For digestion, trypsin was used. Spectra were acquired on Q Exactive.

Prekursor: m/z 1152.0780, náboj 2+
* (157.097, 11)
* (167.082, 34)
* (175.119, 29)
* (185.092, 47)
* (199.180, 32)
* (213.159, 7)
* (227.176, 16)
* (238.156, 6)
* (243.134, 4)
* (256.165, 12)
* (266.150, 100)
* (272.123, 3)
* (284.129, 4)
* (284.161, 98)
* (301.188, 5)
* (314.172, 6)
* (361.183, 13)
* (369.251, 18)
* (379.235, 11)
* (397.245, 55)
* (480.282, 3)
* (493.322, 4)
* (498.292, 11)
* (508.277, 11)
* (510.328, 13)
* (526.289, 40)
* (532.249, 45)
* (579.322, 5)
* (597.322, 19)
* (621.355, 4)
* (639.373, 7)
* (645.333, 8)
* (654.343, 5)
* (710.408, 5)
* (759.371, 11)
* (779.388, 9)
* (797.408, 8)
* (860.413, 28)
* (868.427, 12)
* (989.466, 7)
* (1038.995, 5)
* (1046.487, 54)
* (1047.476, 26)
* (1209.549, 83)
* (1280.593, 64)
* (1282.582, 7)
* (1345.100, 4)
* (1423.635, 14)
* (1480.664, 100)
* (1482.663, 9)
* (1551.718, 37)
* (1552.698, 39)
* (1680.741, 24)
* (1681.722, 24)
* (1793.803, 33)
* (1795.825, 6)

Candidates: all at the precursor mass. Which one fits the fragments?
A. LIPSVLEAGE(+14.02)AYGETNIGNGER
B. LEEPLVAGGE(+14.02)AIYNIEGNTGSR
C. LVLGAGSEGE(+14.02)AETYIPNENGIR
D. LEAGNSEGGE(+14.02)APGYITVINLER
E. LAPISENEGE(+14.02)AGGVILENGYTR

A
Compare the matched b and y ions: 17 for A, 3 for B, 3 for C, 3 for D and 1 for E.

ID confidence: 90%
Fragment annotation:
- y1, 175.119
- y3, 361.183
- y5, 532.249
- y6, 645.333
- y7, 759.371
- y8, 860.413
- y9, 989.466
- y10, 1046.487
- y11, 1209.549
- y12, 1280.593
- y13, 1423.635
- y14, 1480.664
- y15, 1551.718
- y16, 1680.741
- y20^2+, 1038.995
- b2, 227.176
- b5, 510.328
- a2, 199.180
- internal PS-CO, 157.097
- internal PS-H2O, 167.082
- internal PS, 185.092
- internal VL, 213.159
- internal LE, 243.134
- internal PSV-H2O, 266.150
- internal AGE(+14.02), 272.123
- internal PSV, 284.161
- internal LEA, 314.172
- internal IPSV, 397.245
- internal PSVLE, 526.289
- internal PSVLEA, 597.322